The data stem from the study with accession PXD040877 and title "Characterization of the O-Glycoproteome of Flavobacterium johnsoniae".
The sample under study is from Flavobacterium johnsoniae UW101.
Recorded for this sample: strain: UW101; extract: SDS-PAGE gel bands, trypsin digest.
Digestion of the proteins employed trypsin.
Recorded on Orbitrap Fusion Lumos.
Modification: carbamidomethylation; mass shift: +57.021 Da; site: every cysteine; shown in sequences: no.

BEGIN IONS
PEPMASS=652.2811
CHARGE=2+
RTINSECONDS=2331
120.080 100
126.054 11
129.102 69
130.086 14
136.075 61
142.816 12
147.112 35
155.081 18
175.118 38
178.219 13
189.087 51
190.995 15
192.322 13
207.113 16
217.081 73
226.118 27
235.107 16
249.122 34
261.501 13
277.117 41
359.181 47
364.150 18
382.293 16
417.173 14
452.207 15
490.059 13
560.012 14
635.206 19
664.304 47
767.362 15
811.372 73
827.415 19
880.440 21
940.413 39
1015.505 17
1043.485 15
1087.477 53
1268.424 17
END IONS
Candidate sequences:
  SEFEFGTEW(ox)R (0.70)
Identified fragments: {"175.118": "y_1", "664.304": "y_5", "811.372": "y_6", "940.413": "y_7", "1087.477": "y_8", "217.081": "b_2", "364.150": "b_3", "359.181": "y_2-H2O", "189.087": "a_2", "249.122": "int EF-CO", "277.117": "int EF", "120.080": "imm F"}